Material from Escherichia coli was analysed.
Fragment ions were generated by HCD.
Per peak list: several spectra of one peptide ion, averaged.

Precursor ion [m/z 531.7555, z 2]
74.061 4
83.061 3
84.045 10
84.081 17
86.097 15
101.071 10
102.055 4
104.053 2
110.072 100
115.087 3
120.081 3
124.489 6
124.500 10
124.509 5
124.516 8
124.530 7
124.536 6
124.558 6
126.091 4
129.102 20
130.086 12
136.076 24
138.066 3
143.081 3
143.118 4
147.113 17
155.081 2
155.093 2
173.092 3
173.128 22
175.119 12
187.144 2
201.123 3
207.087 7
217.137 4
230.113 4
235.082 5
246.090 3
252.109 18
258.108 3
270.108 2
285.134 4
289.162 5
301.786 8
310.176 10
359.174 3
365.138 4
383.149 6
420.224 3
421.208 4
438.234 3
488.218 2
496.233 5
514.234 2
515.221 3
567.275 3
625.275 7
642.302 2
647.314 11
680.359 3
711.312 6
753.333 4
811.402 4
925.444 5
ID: HNMLEQYK, confident, 99%
Molecular formula: C46H71N13O14S
Intensity explained: 65%
Cleavages seen: 7 of 7
Protein match: Sensor histidine kinase HprS (hprS, P76339)
Protein positions: 151-158
Protein's organism: Escherichia coli
Interpreted peaks:
mz,ion
110.07,immonium H
136.08,immonium Y
129.10,y1-H2O
252.11,b2
147.11,y1
84.08,immonium K-NH3
86.10,immonium L/I
130.09,y1-NH3
84.05,immonium E-H2O
101.07,immonium Q
310.18,y2
625.28,b5
383.15,b3
496.23,b4
235.08,b2-NH3
925.44,y7
753.33,b6
811.40,y6
102.06,immonium E
421.21,y3-NH3
230.11,int. EQ-CO
365.14,b3-H2O
258.11,int. EQ
359.17,int. NML
438.23,y3
680.36,y5
567.28,y4
246.09,int. NM
420.22,y3-H2O
488.22,int. NMLE
104.05,immonium M